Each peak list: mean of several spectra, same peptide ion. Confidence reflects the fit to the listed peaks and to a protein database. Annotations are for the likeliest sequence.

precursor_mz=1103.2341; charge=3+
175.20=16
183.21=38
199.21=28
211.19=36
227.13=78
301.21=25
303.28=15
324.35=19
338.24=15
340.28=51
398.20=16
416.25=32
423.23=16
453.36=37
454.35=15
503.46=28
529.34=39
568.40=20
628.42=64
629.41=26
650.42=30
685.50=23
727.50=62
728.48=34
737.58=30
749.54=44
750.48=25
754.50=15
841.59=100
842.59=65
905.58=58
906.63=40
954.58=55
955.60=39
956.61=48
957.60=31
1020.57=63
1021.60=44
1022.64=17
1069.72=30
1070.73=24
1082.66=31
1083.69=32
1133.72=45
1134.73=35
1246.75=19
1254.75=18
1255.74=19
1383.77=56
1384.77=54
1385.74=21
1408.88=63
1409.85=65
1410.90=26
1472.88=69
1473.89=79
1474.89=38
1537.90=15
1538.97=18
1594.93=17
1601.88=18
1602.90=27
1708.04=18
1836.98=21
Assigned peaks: 841.59 b7, 1473.89 y13 isotope, 1472.88 y13, 842.59 b7 isotope, 628.42 b5, 1020.57 y9, 727.50 b6, 905.58 y8, 1383.77 b12, 954.58 b8, 1384.77 b12 isotope, 1133.72 y10, 749.54 y6, 1021.60 y9 isotope, 906.63 y8 isotope, 529.34 b4, 955.60 b8 isotope, 453.36 y8++, 1134.73 y10 isotope, 728.48 b6 isotope, 416.25 b3, 1082.66 b9, 650.42 y5, 503.46 y4, 629.41 b5 isotope, 750.48 y6 isotope, 301.21 b2, 1246.75 y11, 1601.88 y14, 1254.75 b11, 175.20 y1, 398.20 b3-H2O, 303.28 y2
Interpretation: HYDIVVNIQGDEPLIEPEIIDGVVM(+15.99)SLQR
Certainty: 0.99
Molecular formula: C146H235N37O48S | Theoretical neutral mass: 3306.6806 Da | Protein: 3-deoxy-manno-octulosonate cytidylyltransferase (KDSB, Q9M4G3) | Taxon: Zea mays

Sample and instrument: This one is from Zea mays. Peptides were fragmented with HCD. Fragment tolerance: 0.5 m/z.